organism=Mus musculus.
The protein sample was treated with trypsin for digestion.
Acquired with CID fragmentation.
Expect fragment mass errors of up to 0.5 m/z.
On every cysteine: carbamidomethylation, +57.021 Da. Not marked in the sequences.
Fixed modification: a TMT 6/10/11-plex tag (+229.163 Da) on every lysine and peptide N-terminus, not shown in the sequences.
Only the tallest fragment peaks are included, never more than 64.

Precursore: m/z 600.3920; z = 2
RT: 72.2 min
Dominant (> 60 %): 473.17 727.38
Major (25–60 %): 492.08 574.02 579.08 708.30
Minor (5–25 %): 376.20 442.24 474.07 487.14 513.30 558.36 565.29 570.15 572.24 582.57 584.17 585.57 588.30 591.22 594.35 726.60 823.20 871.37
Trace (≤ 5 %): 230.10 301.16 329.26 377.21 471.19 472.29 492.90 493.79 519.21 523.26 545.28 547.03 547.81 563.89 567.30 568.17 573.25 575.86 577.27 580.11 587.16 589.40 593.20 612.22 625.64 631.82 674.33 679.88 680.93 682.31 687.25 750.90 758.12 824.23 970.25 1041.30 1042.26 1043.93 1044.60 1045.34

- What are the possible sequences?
  VLAVDPK 98%

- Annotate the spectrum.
  473.17 [y2], 727.38 [b5], 591.22 [precursor-H2O++], 594.35 [b4-H2O], 474.07 [y2 M+1], 588.30 [y3], 376.20 [y1], 513.30 [b3], 442.24 [b2], 329.26 [b1], 589.40 [y3 M+1], 301.16 [a1]

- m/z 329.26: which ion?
  The identity of the m/z 329.26 peak is b1: the first residue (V), charge 1+.

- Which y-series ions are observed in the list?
  y1, y2 and y3.